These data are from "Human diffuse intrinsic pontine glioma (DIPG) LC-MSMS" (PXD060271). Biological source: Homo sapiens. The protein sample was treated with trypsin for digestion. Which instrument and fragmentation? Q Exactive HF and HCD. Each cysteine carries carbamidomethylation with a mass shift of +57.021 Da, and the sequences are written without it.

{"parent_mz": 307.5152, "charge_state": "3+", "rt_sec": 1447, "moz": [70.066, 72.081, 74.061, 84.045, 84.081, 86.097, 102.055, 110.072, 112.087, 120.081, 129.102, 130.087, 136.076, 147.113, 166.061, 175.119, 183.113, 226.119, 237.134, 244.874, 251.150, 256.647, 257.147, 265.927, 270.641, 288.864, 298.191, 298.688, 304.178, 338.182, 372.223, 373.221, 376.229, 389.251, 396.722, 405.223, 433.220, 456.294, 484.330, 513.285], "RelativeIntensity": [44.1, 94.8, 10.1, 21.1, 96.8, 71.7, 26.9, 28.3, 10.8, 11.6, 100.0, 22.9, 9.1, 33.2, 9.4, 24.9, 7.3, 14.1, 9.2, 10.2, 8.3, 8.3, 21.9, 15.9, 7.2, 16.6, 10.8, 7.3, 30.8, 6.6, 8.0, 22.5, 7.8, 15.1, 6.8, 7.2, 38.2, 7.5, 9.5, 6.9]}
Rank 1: RFEVNKK
Certainty: 0.95
Calculated monoisotopic mass: 919.5240 Da | Mass error: -0.2 ppm | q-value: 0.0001 | Protein: Zinc finger matrin-type protein 2 (ZMAT2, Q96NC0) | Position in protein: 125-131
Fragment ions:
mz,ion
72.081,Imm-V
74.061,y1++
84.045,Imm-E-H2O
84.081,Imm-K-NH3
102.055,Imm-E
112.087,Imm-R-NH3
120.081,Imm-F
129.102,y1-H2O
130.087,y1-NH3
147.113,y1
304.178,b2
372.223,y3-NH3
389.251,y3
405.223,a3
433.220,b3